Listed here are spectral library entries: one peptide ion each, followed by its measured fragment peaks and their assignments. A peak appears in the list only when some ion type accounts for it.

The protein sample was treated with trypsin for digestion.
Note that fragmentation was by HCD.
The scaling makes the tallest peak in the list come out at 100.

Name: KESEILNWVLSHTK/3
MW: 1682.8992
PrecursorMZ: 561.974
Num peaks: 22
110.071 8 imm(H)
129.102 21 y1-H2O
147.112 14 y1
159.091 56 imm(W)
201.123 35 LS internal
228.134 8 LN internal
248.161 13 y2
293.170 12 y5++
385.222 11 y3
472.250 29 y4
474.225 9 b4
567.324 12 y5-H2O
585.336 100 y5
587.308 23 b5
597.331 10 y10-NH3++
684.401 52 y6
700.391 24 b6
797.406 14 b7-NH3
814.434 45 b7
870.479 21 y7
871.483 22 y7 M+1
1000.508 22 b8
Posterior probability: 99%

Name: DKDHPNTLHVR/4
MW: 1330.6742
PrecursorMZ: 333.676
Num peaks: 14
110.071 60 imm(H)
158.092 22 y1-NH3
171.076 8 b3-H2O++
175.118 100 y1
206.127 21 y3++
226.118 22 b2-H2O
244.129 10 b2
274.187 41 y2
279.496 10 y7+++
411.246 50 y3
496.219 10 b4
524.331 17 y4
625.377 22 y5
739.420 20 y6
Posterior probability: 98%

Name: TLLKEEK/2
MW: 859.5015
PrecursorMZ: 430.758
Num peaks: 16
84.081 10 imm(K-NH3)
86.096 20 imm(L/I)
102.055 11 imm(E)
129.102 34 y1-H2O
130.086 18 y1-NH3
147.112 44 y1
187.144 100 a2
197.128 25 b2-H2O
215.139 29 b2
258.145 11 y2-H2O
276.156 10 y2
380.234 9 y6++
387.188 11 y3-H2O
405.198 11 y3
533.293 16 y4
646.376 58 y5
Posterior probability: 99%